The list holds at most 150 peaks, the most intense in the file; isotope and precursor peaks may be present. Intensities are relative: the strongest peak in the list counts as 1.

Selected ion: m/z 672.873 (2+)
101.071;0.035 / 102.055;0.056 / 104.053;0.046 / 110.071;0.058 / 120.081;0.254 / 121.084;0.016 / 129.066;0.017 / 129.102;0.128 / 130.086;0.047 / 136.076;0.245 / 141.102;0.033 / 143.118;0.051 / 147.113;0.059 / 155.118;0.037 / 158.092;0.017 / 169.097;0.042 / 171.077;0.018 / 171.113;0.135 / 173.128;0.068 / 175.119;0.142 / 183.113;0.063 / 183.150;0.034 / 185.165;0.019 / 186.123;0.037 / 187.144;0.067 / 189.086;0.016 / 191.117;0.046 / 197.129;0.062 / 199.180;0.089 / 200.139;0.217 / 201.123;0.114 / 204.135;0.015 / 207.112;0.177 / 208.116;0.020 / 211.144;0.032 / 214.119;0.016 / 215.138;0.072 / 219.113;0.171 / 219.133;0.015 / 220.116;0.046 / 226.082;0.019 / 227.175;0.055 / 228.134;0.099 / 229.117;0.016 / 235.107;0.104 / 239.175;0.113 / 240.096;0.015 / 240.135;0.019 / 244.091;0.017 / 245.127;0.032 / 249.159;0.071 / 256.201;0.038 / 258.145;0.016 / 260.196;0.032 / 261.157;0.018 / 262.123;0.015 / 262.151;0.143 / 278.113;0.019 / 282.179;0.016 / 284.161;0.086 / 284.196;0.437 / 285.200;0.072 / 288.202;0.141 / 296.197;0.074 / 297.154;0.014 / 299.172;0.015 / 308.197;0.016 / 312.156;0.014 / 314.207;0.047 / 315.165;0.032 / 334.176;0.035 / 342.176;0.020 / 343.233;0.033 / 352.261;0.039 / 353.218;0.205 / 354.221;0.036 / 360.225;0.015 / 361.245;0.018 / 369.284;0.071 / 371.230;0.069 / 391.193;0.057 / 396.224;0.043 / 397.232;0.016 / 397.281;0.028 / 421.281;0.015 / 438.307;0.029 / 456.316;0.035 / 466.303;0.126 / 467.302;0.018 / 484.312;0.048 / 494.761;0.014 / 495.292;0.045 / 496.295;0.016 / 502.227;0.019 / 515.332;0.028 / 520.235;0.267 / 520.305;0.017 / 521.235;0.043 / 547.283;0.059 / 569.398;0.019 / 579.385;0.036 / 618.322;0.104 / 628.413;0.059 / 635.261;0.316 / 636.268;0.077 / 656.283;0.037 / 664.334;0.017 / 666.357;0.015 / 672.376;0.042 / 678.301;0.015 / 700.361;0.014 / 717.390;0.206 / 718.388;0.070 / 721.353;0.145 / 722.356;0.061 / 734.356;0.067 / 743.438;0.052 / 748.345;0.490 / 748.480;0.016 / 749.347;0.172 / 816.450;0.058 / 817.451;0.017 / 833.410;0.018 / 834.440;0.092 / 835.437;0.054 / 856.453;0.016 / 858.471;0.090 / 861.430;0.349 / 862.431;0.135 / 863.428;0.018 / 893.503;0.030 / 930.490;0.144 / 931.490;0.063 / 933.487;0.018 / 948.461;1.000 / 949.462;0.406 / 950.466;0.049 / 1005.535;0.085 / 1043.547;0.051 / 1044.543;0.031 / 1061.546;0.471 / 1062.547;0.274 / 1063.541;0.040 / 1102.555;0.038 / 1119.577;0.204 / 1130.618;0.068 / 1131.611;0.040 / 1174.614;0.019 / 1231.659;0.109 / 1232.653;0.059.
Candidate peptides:
- LGILSLLDEESR	99%
Elemental formula: C58H101N15O21 | Theoretical neutral mass: 1343.7296 Da | Share of listed intensity explained: 53% | Backbone bonds with an ion: 11 of 11
Peak identities:
- 948.46: y8
- 748.35: y6
- 1061.55: y9
- 284.20: b3
- 949.46: y8+i
- 861.43: y7
- 635.26: y5
- 1062.55: y9+i
- 520.24: y4
- 749.35: y6+i
- 262.15: y2
- 175.12: y1
- 862.43: y7+i
- 171.11: b2
- 466.30: b5-H2O
- 201.12: int. LS
- 1231.66: y11
- 199.18: int. IL-CO
- 636.27: y5+i
- 296.20: int. ILS-H2O
- 285.20: b3+i
- 369.28: a4
- 371.23: int. GILS
- 173.13: int. LS-CO
- 183.11: int. LS-H2O
- 1232.65: y11+i
- 391.19: y3
- 102.06: imm(E)
- 227.18: int. IL
- 143.12: a2
- 950.47: y8+2i
- 484.31: b5
- 314.21: int. ILS
- 521.24: y4+i
- 1063.54: y9+2i
- 256.20: a3
- 579.39: b6-H2O
- 456.32: a5
- 245.13: y2-NH3
- 397.28: b4
- 502.23: y4-H2O
- 863.43: y7+2i
- 467.30: b5-H2O+i
- 158.09: y1-NH3
- 229.12: int. LD

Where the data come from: The sample was taken from Saccharomyces cerevisiae. Sample conditions: material: whole cell lysate, affinity pulldown eluate; medium: YPD; time: mid-exponential phase. The digest was prepared with trypsin. The measurements were made on Q Exactive.